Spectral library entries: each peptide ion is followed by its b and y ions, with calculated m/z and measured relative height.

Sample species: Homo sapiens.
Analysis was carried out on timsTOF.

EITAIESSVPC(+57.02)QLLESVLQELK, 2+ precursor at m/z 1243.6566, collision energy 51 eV
{389.239, 34} y3;
{415.219, 98} b4;
{528.303, 100} b5;
{630.382, 79} y5;
{657.345, 54} b6;
{744.377, 39} b7;
{816.483, 42} y7;
{831.409, 48} b8;
{930.478, 36} b9;
{945.525, 43} y8;
{1058.609, 34} y9;
{1556.835, 46} y13

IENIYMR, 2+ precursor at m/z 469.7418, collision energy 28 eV
{243.134, 14} b2;
{306.159, 7} y2;
{357.177, 11} b3;
{469.223, 54} y3;
{470.261, 6} b4;
{582.307, 32} y4;
{633.324, 3} b5;
{696.350, 100} y5;
{764.365, 5} b6;
{825.392, 99} y6

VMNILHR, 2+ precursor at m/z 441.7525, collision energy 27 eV
{231.116, 16} b2;
{312.178, 19} y2;
{345.159, 13} b3;
{425.262, 62} y3;
{458.243, 9} b4;
{538.346, 51} y4;
{652.389, 100} y5;
{708.386, 17} b6;
{783.429, 24} y6

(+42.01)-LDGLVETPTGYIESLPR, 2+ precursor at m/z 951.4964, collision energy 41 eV
{271.129, 17} b2;
{272.172, 25} y2;
{328.150, 63} b3;
{385.256, 41} y3;
{441.234, 78} b4;
{472.288, 23} y4;
{540.303, 99} b5;
{601.330, 26} y5;
{669.345, 100} b6;
{714.414, 12} y6;
{770.393, 35} b7;
{877.478, 22} y7;
{934.499, 21} y8;
{968.494, 21} b9;
{1025.515, 11} b10;
{1035.547, 14} y9;
{1132.600, 49} y10;
{1233.647, 29} y11;
{1301.662, 18} b12;
{1362.690, 47} y12;
{1461.758, 11} y13

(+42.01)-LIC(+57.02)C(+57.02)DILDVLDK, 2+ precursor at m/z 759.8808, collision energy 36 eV
{262.140, 23} y2;
{269.186, 22} b2;
{375.224, 21} y3;
{429.217, 47} b3;
{474.292, 61} y4;
{589.247, 22} b4;
{589.319, 53} y5;
{702.403, 50} y6;
{704.274, 36} b5;
{815.487, 31} y7;
{817.358, 8} b6;
{930.442, 33} b7;
{930.514, 36} y8;
{1045.469, 19} b8;
{1090.545, 66} y9;
{1144.538, 13} b9;
{1250.576, 100} y10;
{1363.660, 33} y11

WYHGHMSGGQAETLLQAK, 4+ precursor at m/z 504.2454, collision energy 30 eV
{218.150, 29} y2;
{244.108, 46} b3(2+);
{346.208, 30} y3;
{350.150, 17} b2;
{406.668, 46} b6(2+);
{450.185, 44} b7(2+);
{459.293, 46} y4;
{478.695, 36} b8(2+);
{487.209, 17} b3;
{507.206, 46} b9(2+);
{544.230, 52} b4;
{558.306, 22} y11(2+);
{571.235, 42} b10(2+);
{572.377, 29} y5;
{606.754, 25} b11(2+);
{667.343, 14} y13(2+);
{673.424, 100} y6;
{681.289, 51} b5;
{802.467, 40} y7;
{873.504, 17} y8;
{899.362, 17} b7;
{956.383, 14} b8;
{1013.405, 19} b9;
{1141.463, 35} b10;
{1212.500, 23} b11;
{1341.543, 29} b12

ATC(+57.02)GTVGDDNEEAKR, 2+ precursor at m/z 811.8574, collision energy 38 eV
{590.260, 61} b6;
{877.336, 100} b9;
{1033.454, 89} y9;
{1132.523, 55} y10;
{1233.571, 87} y11

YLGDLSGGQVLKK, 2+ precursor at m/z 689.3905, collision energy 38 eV
{275.208, 29} y2;
{277.155, 26} b2;
{334.176, 48} b3;
{388.292, 22} y3;
{449.203, 100} b4;
{487.360, 75} y4;
{562.287, 47} b5;
{615.419, 20} y5;
{672.440, 16} y6;
{729.462, 52} y7;
{816.494, 46} y8;
{891.421, 28} b9;
{929.578, 17} y9;
{990.489, 18} b10;
{1044.605, 16} y10;
{1101.626, 30} y11;
{1103.573, 55} b11;
{1214.710, 14} y12

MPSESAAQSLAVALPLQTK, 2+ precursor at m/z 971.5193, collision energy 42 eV
{316.133, 26} b3;
{376.219, 27} y3;
{445.175, 18} b4;
{532.207, 39} b5;
{586.356, 100} y5;
{603.244, 19} b6;
{674.281, 16} b7;
{699.440, 26} y6;
{770.477, 26} y7;
{802.340, 72} b8;
{869.545, 34} y8;
{889.372, 24} b9;
{940.583, 28} y9;
{1053.667, 24} y10;
{1073.493, 24} b11;
{1140.699, 50} y11;
{1172.562, 15} b12;
{1243.599, 15} b13;
{1268.757, 15} y12;
{1339.794, 15} y13;
{1356.683, 14} b14;
{1497.864, 26} y15

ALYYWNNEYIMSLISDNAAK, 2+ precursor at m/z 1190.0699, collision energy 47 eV
{348.192, 37} b3;
{511.255, 33} b4;
{605.289, 100} y6;
{697.334, 32} b5;
{718.373, 51} y7;
{811.377, 27} b6;
{831.457, 59} y8;
{918.489, 69} y9;
{925.420, 44} b7;
{1049.530, 38} y10;
{1054.463, 23} b8;
{1162.614, 61} y11;
{1325.677, 45} y12;
{1461.651, 62} b11;
{1568.762, 44} y14

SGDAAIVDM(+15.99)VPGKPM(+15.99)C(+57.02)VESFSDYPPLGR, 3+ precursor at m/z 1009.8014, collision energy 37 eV
{402.162, 100} b5;
{442.277, 21} y4;
{515.246, 80} b6;
{539.330, 39} y5;
{569.780, 48} y10(2+);
{614.314, 100} b7;
{629.311, 21} b13(2+);
{702.393, 46} y6;
{729.341, 33} b8;
{817.420, 47} y7;
{876.377, 21} b9;
{880.904, 56} b17(2+);
{885.895, 48} y15(2+);
{904.452, 24} y8;
{949.942, 62} y16(2+);
{975.445, 76} b10;
{978.453, 33} y17(2+);
{1026.979, 33} y18(2+);
{1051.521, 33} y9;
{1076.514, 42} y19(2+);
{1105.992, 70} b21(2+);
{1129.519, 18} b12;
{1138.553, 20} y10;
{1163.505, 56} b22(2+);
{1207.545, 31} y21(2+);
{1245.037, 15} b23(2+);
{1257.079, 24} y22(2+);
{1257.614, 32} b13;
{1267.595, 29} y11;
{1313.621, 47} y23(2+);
{1398.632, 28} b26(2+);
{1526.694, 14} y13